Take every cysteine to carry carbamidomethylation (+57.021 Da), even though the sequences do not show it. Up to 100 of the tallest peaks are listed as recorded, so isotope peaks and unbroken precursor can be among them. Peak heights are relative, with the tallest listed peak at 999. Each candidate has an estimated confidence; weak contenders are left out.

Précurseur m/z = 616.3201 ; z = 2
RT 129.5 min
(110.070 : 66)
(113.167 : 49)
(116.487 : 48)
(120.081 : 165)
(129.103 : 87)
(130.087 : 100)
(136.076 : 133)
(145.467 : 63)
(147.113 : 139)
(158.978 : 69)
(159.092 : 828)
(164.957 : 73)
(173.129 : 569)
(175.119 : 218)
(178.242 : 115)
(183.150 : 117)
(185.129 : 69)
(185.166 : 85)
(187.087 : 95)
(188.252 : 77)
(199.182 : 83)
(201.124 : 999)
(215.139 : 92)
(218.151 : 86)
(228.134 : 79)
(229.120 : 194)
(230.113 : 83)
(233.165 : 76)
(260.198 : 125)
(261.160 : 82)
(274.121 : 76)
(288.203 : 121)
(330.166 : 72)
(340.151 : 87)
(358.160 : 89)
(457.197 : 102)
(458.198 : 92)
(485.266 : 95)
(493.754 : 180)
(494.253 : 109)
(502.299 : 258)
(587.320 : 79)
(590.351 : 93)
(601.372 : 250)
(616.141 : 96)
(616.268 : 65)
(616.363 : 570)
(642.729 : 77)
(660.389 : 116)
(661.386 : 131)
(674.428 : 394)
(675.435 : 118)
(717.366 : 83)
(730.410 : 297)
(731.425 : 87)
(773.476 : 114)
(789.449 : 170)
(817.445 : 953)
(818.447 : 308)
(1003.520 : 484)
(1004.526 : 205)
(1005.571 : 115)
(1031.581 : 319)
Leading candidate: DIWSEVNQLK (confidence 99%)
Modified residues: none
Calculated mass: 1230.6245 Da
Matched intensity: 50%
Neutral mass: 1230.626 Da
Residues the ladder does not order: D1-I2, N7-Q8
Ions assigned: 129.103: y1-H2O; 130.087: y1-NH3; 147.113: y1; 159.092: W immonium; 201.124: a2; 229.120: b2; 260.198: y2; 274.121: internal WS; 485.266: y4-NH3; 493.754: y8-NH3++; 494.253: y8-NH3++ iso1; 502.299: y4; 601.372: y5; 730.410: y6; 817.445: y7; 818.447: y7 iso1; 1003.520: y8; 1004.526: y8 iso1

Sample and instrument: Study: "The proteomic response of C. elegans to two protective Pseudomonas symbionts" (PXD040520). organism=Caenorhabditis elegans. Experimental condition: material: whole body; genotype: wild type; treatment: Escherichia coli OP50 (control); time: 12 h post L4 (young adult); medium: peptone-free medium plates. The protein sample was treated with trypsin for digestion. Which instrument and fragmentation? Orbitrap Fusion Lumos and HCD.